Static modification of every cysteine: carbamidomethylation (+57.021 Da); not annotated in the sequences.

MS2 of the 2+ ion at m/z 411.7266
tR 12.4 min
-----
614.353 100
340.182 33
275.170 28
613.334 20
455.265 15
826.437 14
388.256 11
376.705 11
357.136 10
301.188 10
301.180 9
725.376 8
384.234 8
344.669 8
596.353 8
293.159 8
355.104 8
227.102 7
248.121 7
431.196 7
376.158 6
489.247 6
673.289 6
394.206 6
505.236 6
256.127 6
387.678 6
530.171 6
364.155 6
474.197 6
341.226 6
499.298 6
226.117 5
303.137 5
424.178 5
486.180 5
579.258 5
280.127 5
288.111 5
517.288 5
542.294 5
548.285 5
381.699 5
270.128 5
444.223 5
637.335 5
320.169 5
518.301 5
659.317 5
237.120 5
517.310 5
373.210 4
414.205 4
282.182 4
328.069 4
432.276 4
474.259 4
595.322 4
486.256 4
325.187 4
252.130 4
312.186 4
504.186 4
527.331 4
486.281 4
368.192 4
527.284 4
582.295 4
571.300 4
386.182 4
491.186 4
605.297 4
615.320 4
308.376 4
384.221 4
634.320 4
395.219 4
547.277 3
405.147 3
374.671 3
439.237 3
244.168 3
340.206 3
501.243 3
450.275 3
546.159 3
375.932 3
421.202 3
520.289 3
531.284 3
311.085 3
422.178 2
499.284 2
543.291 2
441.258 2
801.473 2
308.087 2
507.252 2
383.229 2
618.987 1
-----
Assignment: AHPELAGK
How sure: high
Lower-ranked matches: none in contention
Molecular formula: C36H59N11O11 | Monoisotopic mass: 821.4396 Da | Error: -1.1 ppm | Bonds covered: 3 of 7 | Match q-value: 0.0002 | Taxon: Caulobacter vibrioides | Order taken from the database: A1-H2, P3-E4, A6-K8
Ion assignments: y3 +AGK = 275.170; y4 +L = 388.256; y6 +PE = 614.353; b5 = 548.285; y5-H2O = 499.284; a5 = 520.289

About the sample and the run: Sampled organism(s): Caulobacter vibrioides NA1000. Conditions of this sample: strain: NA1000; material: whole cells. Cleaved with trypsin. Data were collected on timsTOF Pro.